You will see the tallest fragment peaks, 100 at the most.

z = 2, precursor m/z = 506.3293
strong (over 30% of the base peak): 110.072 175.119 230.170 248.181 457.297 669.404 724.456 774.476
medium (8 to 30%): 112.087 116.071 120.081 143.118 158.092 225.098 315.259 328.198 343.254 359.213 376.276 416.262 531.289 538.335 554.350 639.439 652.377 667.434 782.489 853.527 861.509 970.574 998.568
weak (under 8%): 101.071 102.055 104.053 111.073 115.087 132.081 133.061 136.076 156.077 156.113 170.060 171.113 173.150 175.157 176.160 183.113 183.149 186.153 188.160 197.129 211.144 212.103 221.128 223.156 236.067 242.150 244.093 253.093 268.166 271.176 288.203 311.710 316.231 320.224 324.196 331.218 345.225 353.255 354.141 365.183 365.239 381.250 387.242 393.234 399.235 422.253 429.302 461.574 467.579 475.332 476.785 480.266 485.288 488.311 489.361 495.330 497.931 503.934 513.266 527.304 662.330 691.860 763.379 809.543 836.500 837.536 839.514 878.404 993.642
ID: (+229.16)-INPIGLR
Reliability: confident
Next best: none close
Chemical formula: C43[13C]4H83N12[15N]O11 | Calculated monoisotopic mass: 1010.6440 Da | Bonds covered: 6 of 6 | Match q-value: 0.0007 | Protein: Small ribosomal subunit protein uS3 (rpsC, P66552) | Residues: 5-11 | Species: Staphylococcus aureus | Order not fixed by the main ion series: none
Identified fragments:
457.297: b2
230.170: whole tag
175.119: y1
724.456: b5
669.404: y6
158.092: y1-NH3
343.254: b1
315.259: a1
667.434: b4
554.350: b3
639.439: a4
328.198: y3-NH3
652.377: y6-NH3
538.335: y5-NH3
112.087: imm(R-NH3)
271.176: y2-NH3
288.203: y2
809.543: a6
837.536: b6
429.302: a2
268.166: internal-PIG
345.225: y3
381.250: internal-PIGL

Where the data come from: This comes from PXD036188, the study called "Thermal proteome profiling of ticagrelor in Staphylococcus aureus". Source species: Staphylococcus aureus. Conditions of this sample: tmt mix: ticagrelor doses and temperatures (2D thermal proteome profiling). Cleavage enzyme: trypsin. Spectra from Q Exactive.